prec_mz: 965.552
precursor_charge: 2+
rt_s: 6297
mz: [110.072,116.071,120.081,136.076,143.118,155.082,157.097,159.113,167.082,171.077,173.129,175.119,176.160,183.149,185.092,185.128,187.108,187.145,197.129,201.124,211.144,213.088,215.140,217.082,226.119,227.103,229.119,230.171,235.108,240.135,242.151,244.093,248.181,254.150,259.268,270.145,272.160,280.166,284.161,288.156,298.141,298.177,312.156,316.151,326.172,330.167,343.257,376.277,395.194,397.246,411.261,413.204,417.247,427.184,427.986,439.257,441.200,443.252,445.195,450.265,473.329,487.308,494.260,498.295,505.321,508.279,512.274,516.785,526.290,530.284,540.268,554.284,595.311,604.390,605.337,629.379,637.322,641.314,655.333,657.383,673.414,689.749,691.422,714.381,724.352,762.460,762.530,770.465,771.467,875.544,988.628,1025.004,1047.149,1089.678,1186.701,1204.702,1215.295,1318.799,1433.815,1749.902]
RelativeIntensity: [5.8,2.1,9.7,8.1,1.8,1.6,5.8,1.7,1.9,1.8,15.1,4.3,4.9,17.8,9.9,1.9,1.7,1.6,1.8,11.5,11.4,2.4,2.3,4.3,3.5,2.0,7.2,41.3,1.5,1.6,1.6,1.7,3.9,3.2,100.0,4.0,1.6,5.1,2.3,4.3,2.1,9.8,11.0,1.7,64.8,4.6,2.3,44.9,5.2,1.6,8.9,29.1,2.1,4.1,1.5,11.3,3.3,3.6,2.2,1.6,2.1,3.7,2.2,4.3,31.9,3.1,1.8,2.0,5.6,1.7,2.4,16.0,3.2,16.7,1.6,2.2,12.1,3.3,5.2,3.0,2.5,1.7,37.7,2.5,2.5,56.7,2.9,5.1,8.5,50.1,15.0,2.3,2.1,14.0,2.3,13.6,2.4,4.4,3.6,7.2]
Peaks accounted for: y1 +K(tmt) (376.277) | y2 +E (505.321) | y3 +V (604.390) | y4 +S (691.422) | y5 +A (762.460) | y6 +I (875.544) | y7 +I (988.628) | y8 +T (1089.678) | y9 +D (1204.702) | b2 +TV (201.124) | b3 +S (288.156) | b5 +PL (498.295) | y2-H2O (487.308) | y4-H2O (673.414) | y9-H2O (1186.701) | b3-H2O (270.145) | b6-H2O (595.311) | a2 (173.129) | int(IAS-H2O) (254.150) | int(IAS) (272.160) | int(SPL-H2O) (280.166) | int(VSP) (284.161) | int(SVE-H2O) (298.141) | int(SPL) (298.177) | int(IDT-H2O) (312.156) | int(SVE) (316.151) | int(PLD) (326.172) | int(IDT) (330.167) | int(VSPL) (397.246) | int(SPLD) (413.204) | int(PLDI) (439.257) | int(IDTI) (443.252) | int(DIDT) (445.195) | int(PLDID) (554.284) | int(PLDIDT) (655.333) | tag ion (230.171)
Leading candidate: TVSPLDIDTIIASVEK(tmt) [99%]
Modifications: a TMT 6/10/11-plex tag on K16
Theoretical neutral mass: 1929.0873 Da
Bonds covered: 12 of 15
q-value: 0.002
From protein: Pyruvate dehydrogenase E1 component subunit beta (pdhB, P21882)
Residues: 238-253
Organism: Bacillus subtilis
Observed mass: 1929.089 Da
Order taken from the database: T1-V2, P4-L5, D6-I7

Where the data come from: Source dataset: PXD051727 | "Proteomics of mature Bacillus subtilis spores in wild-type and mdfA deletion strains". Taxon: Bacillus subtilis PY79. For digestion, trypsin was used. MS instrument: Orbitrap Fusion.